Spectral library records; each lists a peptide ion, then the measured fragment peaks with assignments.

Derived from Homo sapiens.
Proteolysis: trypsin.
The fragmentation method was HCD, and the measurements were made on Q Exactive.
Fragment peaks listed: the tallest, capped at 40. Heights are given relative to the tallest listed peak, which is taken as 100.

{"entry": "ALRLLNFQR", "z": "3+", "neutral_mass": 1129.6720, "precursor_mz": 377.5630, "mz": [110.071, 112.087, 115.087, 116.071, 120.081, 129.102, 130.086, 143.117, 155.081, 157.134, 158.093, 175.118, 185.128, 201.123, 203.754, 216.124, 225.625, 225.817, 225.847, 253.165, 270.205, 286.151, 303.177, 341.228, 379.208, 419.240, 441.773, 450.243, 454.312, 465.263, 473.782, 521.809, 530.322, 547.261, 564.286, 567.402, 575.258, 681.426, 773.421, 870.910], "height": [24, 16, 12, 9, 100, 20, 13, 10, 10, 27, 9, 36, 10, 8, 8, 8, 10, 18, 39, 12, 65, 12, 21, 32, 23, 10, 9, 33, 18, 9, 15, 18, 15, 10, 30, 9, 8, 9, 8, 10], "ion": ["", "imm(R-NH3)", "", "", "imm(F)", "", "", "", "", "a2", "y1-NH3", "y1", "b2", "", "", "", "y3^2+", "", "", "", "", "y2-NH3", "y2", "b3", "", "", "", "y3", "b4", "y7-NH3^2+", "y7^2+", "y8-NH3^2+", "y8^2+", "y4-NH3", "y4", "b5", "", "", "y6-NH3", ""]}
Estimated probability: 99%

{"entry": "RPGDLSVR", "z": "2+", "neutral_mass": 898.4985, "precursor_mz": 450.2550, "mz": [110.071, 112.086, 115.086, 116.070, 127.086, 129.066, 129.102, 130.086, 141.066, 147.112, 157.109, 158.092, 159.076, 159.092, 175.118, 183.149, 228.170, 244.092, 246.181, 270.108, 302.113, 356.229, 357.213, 374.239, 409.180, 413.144, 426.208, 430.170, 441.743, 443.245, 474.302, 489.265, 580.792, 581.296, 626.324, 657.335, 675.344, 697.397, 743.404, 774.413], "height": [21, 9, 4, 4, 6, 5, 100, 15, 8, 18, 7, 7, 8, 10, 22, 13, 6, 15, 9, 5, 6, 5, 7, 7, 5, 5, 10, 8, 11, 14, 9, 17, 8, 8, 5, 5, 36, 4, 10, 20], "ion": ["", "imm(R-NH3)", "", "", "", "", "", "", "", "", "y1-H2O", "y1-NH3", "", "", "y1", "", "", "", "", "", "", "", "", "", "b4-NH3", "", "b4", "", "precursor-NH3^2+", "", "y4", "", "", "", "b6", "", "", "", "y7", ""]}
Estimated probability: 99%